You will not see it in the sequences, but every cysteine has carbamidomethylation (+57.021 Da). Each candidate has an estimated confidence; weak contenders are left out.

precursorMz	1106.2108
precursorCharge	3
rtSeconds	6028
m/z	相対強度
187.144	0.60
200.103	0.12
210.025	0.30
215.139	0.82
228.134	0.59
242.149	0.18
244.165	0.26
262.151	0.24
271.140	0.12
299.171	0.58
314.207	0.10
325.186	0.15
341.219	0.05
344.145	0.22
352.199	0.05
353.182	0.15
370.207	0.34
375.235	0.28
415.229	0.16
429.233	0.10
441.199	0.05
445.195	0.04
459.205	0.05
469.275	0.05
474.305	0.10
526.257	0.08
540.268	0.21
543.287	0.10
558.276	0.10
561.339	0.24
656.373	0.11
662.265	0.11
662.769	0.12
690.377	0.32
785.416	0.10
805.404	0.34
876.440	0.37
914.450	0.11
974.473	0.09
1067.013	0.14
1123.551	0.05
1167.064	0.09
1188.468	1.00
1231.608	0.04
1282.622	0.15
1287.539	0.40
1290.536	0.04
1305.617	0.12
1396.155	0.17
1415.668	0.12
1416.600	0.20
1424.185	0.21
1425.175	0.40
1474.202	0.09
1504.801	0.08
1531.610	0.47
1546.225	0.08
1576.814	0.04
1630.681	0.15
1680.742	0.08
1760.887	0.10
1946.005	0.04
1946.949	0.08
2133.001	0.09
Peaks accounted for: 244.165 [y2 +PK], 415.229 [y4 +GN], 543.287 [y5 +Q], 656.373 [y6 +L], 785.416 [y7 +E], 914.450 [y8 +E], 1305.617 [y11 +DYI], 1760.887 [y16], 1946.949 [y18 +GQ[Deamidated]], 2133.001 [y20 +GE], 1067.013 [y20^2], 1123.551 [y21^2 +L], 1167.064 [y22^2 +S], 1396.155 [y26^2], 1474.202 [y28^2 +VG], 228.134 [b2 +VQ], 299.171 [b3 +A], 370.207 [b4 +A], 469.275 [b5 +V], 526.257 [y5-17], 1415.668 [y27-18^2], 352.199 [b4-18], 353.182 [b4-17], 242.149 [int(AAV)], 271.140 [int(QAA)], 325.186 [int(AVGP)]
Plausible peptides:
* VQAAVGPMTESLGEGQ[Deamidated]GQAAKDYIEELQGNPK - medium
* VQAAVGPMTESLGEGQGQ[Deamidated]AAKDYIEELQGNPK - very low
Protein match: Apolipoprotein A-II (apoa2, A0A1S3N7Q2)
Location: 51-82
Neutral mass: 3315.611 Da

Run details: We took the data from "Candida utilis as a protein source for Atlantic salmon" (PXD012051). In terms of species, the sample is from Salmo salar. Sample conditions: material: blood plasma. Protease: trypsin. Source instrument: Q Exactive.